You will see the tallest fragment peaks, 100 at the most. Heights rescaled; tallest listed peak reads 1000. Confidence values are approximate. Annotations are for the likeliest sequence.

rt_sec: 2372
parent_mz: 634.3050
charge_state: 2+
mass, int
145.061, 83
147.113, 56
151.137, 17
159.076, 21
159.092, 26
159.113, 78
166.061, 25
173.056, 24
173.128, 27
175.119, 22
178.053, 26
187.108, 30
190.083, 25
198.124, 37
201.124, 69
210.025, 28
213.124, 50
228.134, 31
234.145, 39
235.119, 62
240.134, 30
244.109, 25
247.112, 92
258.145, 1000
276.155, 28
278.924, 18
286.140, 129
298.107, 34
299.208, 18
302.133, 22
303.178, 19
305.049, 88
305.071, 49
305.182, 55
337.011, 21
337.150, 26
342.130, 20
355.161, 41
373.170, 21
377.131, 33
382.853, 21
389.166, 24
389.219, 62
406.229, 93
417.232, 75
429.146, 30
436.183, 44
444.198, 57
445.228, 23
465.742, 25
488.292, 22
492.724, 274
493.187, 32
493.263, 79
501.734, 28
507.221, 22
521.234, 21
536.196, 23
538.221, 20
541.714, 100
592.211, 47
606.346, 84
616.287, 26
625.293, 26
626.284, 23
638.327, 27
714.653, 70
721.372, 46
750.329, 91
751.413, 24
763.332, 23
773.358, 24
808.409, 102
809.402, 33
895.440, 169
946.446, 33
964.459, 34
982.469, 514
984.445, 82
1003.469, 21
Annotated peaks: 258.145 a2 | 982.469 y10 | 895.440 y9 | 286.140 b2 | 808.409 y8 | 406.229 y4 | 606.346 y6 | 145.061 a1 | 493.263 y5 | 201.124 int. LS | 147.113 y1 | 305.182 y3 | 721.372 y7 | 355.161 b3-H2O | 234.145 y2 | 964.459 y10-H2O | 377.131 int. SSSD | 173.128 int. LS-CO | 173.056 b1 | 373.170 b3 | 159.076 int. AS
Candidates:
- [Carbamidomethyl]-DLSSSDLSTASK (prob. 0.75)
- D[Carbamidomethyl]LSSSDLSTASK (prob. 0.15)
- something else (prob. 0.10)
The peaks do not settle the modification site.
Species: Mus musculus

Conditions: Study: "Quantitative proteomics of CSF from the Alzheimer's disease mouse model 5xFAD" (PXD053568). Organism of origin: Mus musculus. Recorded for this sample: material: cerebrospinal fluid. Digest: trypsin. Instrument used: Q Exactive HF. Fragmentation used: HCD.